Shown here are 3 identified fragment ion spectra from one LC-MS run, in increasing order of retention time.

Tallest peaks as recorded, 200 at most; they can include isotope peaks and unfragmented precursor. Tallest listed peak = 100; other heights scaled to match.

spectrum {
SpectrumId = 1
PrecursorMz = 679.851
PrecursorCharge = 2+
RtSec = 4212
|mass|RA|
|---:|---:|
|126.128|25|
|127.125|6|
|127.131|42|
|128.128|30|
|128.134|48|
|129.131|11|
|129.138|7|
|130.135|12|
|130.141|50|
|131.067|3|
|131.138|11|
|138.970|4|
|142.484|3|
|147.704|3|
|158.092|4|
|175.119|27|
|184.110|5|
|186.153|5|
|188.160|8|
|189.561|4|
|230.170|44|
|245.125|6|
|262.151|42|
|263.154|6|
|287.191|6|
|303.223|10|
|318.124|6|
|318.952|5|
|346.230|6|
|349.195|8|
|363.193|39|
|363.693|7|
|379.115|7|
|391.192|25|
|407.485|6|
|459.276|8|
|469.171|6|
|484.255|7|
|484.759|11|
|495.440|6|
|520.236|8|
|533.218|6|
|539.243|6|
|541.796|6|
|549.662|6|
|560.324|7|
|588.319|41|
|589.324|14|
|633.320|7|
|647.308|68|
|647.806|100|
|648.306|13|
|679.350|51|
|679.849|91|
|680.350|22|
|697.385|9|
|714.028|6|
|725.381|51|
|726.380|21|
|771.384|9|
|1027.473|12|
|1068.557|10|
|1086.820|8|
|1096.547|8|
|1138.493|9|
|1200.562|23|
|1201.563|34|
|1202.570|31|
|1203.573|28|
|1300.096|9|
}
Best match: (tmt)-TQEHIEESR via the M+1 peak 0.99
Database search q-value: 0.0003 | Species: Homo sapiens
What each peak is:
ion	m/z
y1+	175.12
y2+	262.15
y3+	391.19
y4+	520.24
y5+	633.32
y8+	1027.47
b2+	459.28
b3+	588.32
b4+	725.38
b4++	363.19
b6++	484.26
b7+	1096.55
y1-NH3+	158.09
y2-NH3+	245.13
a1+	303.22
a3+	560.32
a4+	697.39
a7+	1068.56
prec++	679.35
intact tag	230.17
tag reporter	126.13
tag reporter	127.13
tag reporter	127.13
tag reporter	128.13
tag reporter	128.13
tag reporter	129.13
tag reporter	129.14
tag reporter	130.14
tag reporter	130.14
tag reporter	131.14
y2+ isotope	263.15
b4++ isotope	363.69
b6++ isotope	484.76
b3+ isotope	589.32
prec++ isotope	679.85
prec++ 2nd isotope	680.35
b4+ isotope	726.38

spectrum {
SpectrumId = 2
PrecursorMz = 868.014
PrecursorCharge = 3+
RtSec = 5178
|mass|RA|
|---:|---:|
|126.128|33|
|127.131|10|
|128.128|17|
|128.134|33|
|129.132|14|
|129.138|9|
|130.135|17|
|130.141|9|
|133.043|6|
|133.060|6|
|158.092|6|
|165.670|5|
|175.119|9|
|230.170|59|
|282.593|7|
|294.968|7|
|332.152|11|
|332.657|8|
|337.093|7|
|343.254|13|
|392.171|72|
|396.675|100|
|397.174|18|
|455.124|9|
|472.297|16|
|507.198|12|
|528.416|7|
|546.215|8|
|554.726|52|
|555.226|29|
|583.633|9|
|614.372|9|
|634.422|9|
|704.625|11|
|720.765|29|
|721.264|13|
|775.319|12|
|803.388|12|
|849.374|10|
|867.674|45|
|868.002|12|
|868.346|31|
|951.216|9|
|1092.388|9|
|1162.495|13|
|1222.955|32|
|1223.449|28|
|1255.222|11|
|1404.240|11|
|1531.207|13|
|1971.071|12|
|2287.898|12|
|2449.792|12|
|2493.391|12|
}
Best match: (tmt)-LEC(cam)NGENDC(cam)GDNSDERDC(cam)GR via the M+1 peak 0.90; alternatively (tmt)-LEC(cam)NGEN(deam)DC(cam)GDNSDERDC(cam)GR 0.05
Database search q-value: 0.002 | Species: Homo sapiens
What each peak is (best match):
ion	m/z
y1+	175.12
y3+	392.17
y4+	507.20
y5++	332.15
y6++	396.68
y9++	554.73
y12++	720.77
b1+	343.25
b2+	472.30
b5+	803.39
y1-NH3+	158.09
y6-NH3+	775.32
y9-NH3++	546.22
prec+++	867.67
imm(C(cam))	133.04
intact tag	230.17
tag reporter	126.13
tag reporter	127.13
tag reporter	128.13
tag reporter	128.13
tag reporter	129.13
tag reporter	129.14
tag reporter	130.14
tag reporter	130.14
y5++ isotope	332.66
y6++ isotope	397.17
y9++ isotope	555.23
y12++ isotope	721.26
prec+++ isotope	868.00

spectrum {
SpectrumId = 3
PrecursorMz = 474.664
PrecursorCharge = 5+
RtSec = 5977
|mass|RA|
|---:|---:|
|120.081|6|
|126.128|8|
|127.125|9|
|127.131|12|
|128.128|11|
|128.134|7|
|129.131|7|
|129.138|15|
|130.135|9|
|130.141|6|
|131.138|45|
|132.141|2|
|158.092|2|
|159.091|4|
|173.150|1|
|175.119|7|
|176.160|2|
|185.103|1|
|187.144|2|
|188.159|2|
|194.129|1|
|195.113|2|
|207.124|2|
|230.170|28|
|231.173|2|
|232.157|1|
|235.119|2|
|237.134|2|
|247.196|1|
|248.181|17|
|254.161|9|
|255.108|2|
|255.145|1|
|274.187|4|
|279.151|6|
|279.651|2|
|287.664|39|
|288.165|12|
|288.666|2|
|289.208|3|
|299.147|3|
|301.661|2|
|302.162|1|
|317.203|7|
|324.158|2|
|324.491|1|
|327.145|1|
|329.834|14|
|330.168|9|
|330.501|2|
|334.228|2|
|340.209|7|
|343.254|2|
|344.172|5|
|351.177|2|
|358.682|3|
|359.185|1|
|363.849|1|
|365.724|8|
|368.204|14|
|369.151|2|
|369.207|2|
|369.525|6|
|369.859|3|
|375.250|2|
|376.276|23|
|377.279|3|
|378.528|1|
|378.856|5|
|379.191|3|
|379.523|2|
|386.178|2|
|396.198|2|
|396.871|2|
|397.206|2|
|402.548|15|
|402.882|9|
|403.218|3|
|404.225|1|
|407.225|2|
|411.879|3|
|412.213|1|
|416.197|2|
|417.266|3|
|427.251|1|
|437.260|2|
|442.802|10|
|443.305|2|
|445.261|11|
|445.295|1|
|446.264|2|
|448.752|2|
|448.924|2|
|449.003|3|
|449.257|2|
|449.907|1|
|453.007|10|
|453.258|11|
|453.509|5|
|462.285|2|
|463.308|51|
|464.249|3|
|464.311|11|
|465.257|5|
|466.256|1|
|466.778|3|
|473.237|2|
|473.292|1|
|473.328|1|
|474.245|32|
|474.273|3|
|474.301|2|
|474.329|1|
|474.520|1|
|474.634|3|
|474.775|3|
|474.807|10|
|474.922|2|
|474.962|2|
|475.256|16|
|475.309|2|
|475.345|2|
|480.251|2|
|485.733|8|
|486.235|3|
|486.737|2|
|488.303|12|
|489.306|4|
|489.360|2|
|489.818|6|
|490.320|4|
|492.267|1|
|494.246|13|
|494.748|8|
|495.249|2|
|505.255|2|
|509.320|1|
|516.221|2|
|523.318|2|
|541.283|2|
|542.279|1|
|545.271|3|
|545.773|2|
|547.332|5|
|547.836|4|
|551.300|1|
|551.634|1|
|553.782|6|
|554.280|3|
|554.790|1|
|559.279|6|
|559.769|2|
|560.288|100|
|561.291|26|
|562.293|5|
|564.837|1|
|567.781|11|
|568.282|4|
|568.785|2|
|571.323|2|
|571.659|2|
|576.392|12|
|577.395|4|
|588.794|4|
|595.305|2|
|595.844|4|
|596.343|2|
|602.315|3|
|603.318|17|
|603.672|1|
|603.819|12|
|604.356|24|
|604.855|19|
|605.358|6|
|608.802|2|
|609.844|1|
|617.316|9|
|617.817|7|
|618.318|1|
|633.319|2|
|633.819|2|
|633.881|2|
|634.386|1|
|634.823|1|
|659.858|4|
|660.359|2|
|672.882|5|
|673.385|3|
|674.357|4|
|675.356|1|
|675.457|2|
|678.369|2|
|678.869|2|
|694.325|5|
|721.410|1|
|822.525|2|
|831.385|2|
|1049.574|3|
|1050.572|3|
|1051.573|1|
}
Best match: (tmt)-SQDPRNPHNDRFVLSK(tmt) via the M+1 peak 0.99
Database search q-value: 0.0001 | Species: Homo sapiens
What each peak is:
ion	m/z
y1+	376.28
y2+	463.31
y2++	232.16
y3+	576.39
y4+	675.46
y5+	822.53
y6++	489.82
y7++	547.33
y8++	604.36
y9++	672.88
y9+++	448.92
y10++	721.41
y12+++	571.32
y13+++	603.67
b1+	317.20
b2+	445.26
b3+	560.29
b5++	407.23
b6++	464.25
y2-H2O+	445.30
y8-NH3++	595.84
b2-H2O+	427.25
b3-H2O+	542.28
a1+	289.21
a2+	417.27
int PRN	368.20
int NDR	386.18
int PRNP	465.26
int PRNPH	602.32
imm(F)	120.08
intact tag	230.17
tag reporter	126.13
tag reporter	127.13
tag reporter	127.13
tag reporter	128.13
tag reporter	128.13
tag reporter	129.13
tag reporter	129.14
tag reporter	130.14
tag reporter	130.14
tag reporter	131.14
tag reporter isotope	132.14
intact tag isotope	231.17
int PRN isotope	369.21
y1+ isotope	377.28
b2+ isotope	446.26
y9+++ isotope	449.26
y2+ isotope	464.31
int PRNP isotope	466.26
y6++ isotope	490.32
y7++ isotope	547.84
b3+ isotope	561.29
b3+ 2nd isotope	562.29
y12+++ isotope	571.66
y3+ isotope	577.40
y8-NH3++ isotope	596.34
int PRNPH isotope	603.32
y8++ isotope	604.86
y8++ 2nd isotope	605.36
y9++ isotope	673.39

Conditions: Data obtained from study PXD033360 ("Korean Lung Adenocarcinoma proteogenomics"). The specimen is from Homo sapiens. Conditions of this sample: material: lung tissue; clinical group: never-smoker lung adenocarcinoma without EGFR or ALK alteration; extract: tryptic peptides, high-pH reversed-phase fraction, global proteome; fraction: 22. Peptides were produced with trypsin as the protease. Spectra were acquired by HCD fragmentation; the instrument was Q Exactive.